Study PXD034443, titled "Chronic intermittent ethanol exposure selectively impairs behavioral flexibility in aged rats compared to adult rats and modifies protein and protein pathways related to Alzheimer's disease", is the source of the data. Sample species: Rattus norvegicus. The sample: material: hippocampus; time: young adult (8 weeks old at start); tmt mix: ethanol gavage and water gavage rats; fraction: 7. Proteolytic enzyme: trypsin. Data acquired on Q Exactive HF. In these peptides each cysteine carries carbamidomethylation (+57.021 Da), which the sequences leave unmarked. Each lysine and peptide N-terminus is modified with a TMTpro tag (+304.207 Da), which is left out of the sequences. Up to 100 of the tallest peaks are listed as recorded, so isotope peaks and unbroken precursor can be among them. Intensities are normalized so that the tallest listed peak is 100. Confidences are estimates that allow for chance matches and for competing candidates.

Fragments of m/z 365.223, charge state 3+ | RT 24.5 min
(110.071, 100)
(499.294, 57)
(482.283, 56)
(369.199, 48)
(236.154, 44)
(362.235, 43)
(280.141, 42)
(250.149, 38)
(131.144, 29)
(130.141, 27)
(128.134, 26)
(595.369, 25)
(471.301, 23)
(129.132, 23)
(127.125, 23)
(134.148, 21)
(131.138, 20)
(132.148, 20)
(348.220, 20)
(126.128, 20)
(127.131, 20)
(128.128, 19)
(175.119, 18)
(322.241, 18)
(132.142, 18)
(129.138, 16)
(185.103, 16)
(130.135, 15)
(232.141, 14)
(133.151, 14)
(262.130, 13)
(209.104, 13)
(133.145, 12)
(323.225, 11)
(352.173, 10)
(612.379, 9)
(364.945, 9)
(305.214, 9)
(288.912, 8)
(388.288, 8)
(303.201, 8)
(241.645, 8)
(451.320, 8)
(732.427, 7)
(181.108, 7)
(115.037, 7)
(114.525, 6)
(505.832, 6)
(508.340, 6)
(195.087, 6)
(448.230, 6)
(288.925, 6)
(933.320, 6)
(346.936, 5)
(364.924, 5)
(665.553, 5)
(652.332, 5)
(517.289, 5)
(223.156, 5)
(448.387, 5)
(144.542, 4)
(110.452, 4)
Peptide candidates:
* GHLLHGR, 99%
PTMs: only the fixed ones; Explained intensity: 73%; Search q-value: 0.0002; Organism: Rattus norvegicus; Precursor neutral mass: 1092.647 Da
Assigned peaks: H immonium = 110.071, b2 = 499.294, y4 = 482.283, y3 = 369.199, b1 = 362.235, b2++ = 250.149, reporter ion = 131.144, reporter ion = 130.141, reporter ion = 128.134, y5 = 595.369, a2 = 471.301, reporter ion = 129.132, reporter ion = 127.125, reporter ion = 134.148, reporter ion = 131.138, reporter ion = 132.148, reporter ion = 126.128, reporter ion = 127.131, reporter ion = 128.128, y1 = 175.119, reporter ion = 132.142, reporter ion = 129.138, y3++ = 185.103, reporter ion = 130.135, y2 = 232.141, reporter ion = 133.151, reporter ion = 133.145, y3-NH3 = 352.173, b3 = 612.379, whole tag = 305.214, y4++ = 241.645, y6 = 732.427, int HG = 195.087